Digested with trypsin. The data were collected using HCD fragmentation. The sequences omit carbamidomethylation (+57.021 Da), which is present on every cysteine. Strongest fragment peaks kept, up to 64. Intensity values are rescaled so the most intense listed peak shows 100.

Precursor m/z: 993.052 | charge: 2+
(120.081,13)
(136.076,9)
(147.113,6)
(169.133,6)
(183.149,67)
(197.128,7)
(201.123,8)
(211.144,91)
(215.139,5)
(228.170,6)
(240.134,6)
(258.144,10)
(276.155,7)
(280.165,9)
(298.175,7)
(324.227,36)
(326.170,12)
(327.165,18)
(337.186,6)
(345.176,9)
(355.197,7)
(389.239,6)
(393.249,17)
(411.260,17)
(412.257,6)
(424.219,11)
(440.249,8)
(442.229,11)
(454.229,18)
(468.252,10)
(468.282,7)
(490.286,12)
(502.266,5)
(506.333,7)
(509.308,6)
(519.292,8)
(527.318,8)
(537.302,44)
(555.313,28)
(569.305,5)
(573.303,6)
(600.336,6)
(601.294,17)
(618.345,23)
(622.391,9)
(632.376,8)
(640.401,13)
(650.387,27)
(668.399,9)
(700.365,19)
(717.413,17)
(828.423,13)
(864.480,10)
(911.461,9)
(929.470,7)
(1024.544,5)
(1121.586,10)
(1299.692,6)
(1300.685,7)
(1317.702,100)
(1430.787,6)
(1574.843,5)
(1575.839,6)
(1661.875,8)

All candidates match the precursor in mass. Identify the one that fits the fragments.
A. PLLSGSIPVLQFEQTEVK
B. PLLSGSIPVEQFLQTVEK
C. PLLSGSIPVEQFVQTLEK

PLLSGSIPVEQFVQTLEK, candidate C. Counting the matched b and y ions gives 12 for A, 15 for B and 18 for C.

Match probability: 99%
Annotated peaks: [(147.113, "y1"), (276.155, "y2"), (389.239, "y3"), (490.286, "y4"), (618.345, "y5"), (717.413, "y6"), (864.480, "y7"), (1121.586, "y9"), (1317.702, "y11"), (1430.787, "y12"), (1574.843, "y14"), (1661.875, "y15"), (211.144, "b2"), (324.227, "b3"), (411.260, "b4"), (468.282, "b5"), (555.313, "b6"), (668.399, "b7"), (258.144, "y2-H2O"), (600.336, "y5-H2O"), (1299.692, "y11-H2O"), (1300.685, "y11-NH3"), (393.249, "b4-H2O"), (537.302, "b6-H2O"), (650.387, "b7-H2O"), (183.149, "a2"), (527.318, "a6"), (640.401, "a7"), (169.133, "int. PV-CO"), (197.128, "int. PV"), (201.123, "int. LS"), (215.139, "int. TL"), (280.165, "int. SIP-H2O"), (298.175, "int. SIP"), (326.170, "int. PVE"), (345.176, "int. LSGS"), (355.197, "int. GSIP"), (454.229, "int. PVEQ"), (601.294, "int. PVEQF"), (700.365, "int. PVEQFV"), (120.081, "imm(F)"), (1575.839, "y14 13C")]